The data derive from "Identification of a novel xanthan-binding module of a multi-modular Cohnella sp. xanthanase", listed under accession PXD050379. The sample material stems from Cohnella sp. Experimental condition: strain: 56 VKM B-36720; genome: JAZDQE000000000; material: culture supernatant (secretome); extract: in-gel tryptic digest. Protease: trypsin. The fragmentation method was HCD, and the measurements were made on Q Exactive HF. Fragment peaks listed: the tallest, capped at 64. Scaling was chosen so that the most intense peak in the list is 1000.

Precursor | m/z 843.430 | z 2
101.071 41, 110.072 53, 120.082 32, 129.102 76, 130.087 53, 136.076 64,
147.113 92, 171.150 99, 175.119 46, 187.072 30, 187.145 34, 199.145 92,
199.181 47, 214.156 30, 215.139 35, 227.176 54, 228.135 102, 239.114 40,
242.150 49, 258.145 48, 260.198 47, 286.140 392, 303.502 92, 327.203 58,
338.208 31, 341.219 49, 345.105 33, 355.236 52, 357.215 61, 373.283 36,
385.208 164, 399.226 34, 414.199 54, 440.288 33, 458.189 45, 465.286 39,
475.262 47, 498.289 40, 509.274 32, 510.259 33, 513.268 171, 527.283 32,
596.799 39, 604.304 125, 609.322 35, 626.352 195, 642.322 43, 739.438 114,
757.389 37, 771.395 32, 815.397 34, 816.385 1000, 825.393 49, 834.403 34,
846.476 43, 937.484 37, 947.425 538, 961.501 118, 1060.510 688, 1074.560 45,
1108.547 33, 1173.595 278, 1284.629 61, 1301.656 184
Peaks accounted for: imm. Q = 101.071 | int VV-CO = 171.150 | y1 = 175.119 | b2 = 187.072 | int VV = 199.145 | int IL-CO = 199.181 | int QI-CO = 214.156 | int IL = 227.176 | int VQ = 228.135 | int QI = 242.150 | a3 = 258.145 | b3 = 286.140 | int VVQ = 327.203 | int VQI = 341.219 | int QIL = 355.236 | a4 = 357.215 | b4 = 385.208 | int VVQI = 440.288 | y4 = 475.262 | b5 = 513.268 | y5 = 604.304 | b6-NH3 = 609.322 | b6 = 626.352 | y11-H2O²⁺ = 642.322 | b7 = 739.438 | y7 = 816.385 | y8 = 947.425 | y9 = 1060.510 | y10 = 1173.595 | y11-NH3 = 1284.629 | y11 = 1301.656
Candidate sequences:
#1 ADVVQILMPDETQAR	99%
Elemental formula: C71H120N20O25S | Calculated mass: 1684.8454 Da | Explained intensity: 76% | Bonds covered: 10 of 14 | Protein match: Ketol-acid reductoisomerase (NADP(+)) (ilvC, A0ABT6TK08) | Measured neutral mass: 1684.845 Da | Residues whose order the peaks leave open: A1-D2, P9-D10, T12-A14